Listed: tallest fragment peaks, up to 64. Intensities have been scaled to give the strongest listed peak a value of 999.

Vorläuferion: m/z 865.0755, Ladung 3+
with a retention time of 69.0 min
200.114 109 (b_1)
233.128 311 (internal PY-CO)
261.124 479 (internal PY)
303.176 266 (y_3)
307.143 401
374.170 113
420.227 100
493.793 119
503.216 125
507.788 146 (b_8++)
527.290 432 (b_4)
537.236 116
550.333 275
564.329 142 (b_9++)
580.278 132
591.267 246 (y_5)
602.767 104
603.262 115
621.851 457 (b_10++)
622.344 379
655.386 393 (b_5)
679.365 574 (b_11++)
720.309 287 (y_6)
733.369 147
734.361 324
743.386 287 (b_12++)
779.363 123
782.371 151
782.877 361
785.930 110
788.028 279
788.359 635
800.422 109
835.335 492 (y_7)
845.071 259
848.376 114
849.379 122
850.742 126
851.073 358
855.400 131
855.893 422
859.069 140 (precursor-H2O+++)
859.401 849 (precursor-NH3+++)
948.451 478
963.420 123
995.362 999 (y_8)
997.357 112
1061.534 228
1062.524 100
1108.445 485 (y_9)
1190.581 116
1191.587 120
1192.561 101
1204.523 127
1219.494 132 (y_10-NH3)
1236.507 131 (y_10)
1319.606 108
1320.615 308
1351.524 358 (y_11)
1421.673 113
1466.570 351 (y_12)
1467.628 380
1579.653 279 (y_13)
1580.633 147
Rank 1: [Carbamyl]-RVEVKPYVLDDQLC[Carbamidomethyl]DEC[Carbamidomethyl]QGAR - confident
Modifications: carbamylation on the N-terminus, carbamidomethylation on C14 and carbamidomethylation on C17
Formula: C107H173N33O38S2
Backbone bonds with an ion: 13 of 20

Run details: organism=Homo sapiens. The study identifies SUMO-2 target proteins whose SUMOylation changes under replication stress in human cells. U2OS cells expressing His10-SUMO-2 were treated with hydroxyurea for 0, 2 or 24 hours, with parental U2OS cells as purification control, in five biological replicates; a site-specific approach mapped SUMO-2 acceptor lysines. Recorded for this sample: strain: U2OS; treatment: hydroxyurea; time: 24 h; extract: His10-SUMO-2 conjugate purification (denaturing). The digestion used trypsin. The technique used to fragment the peptides was HCD.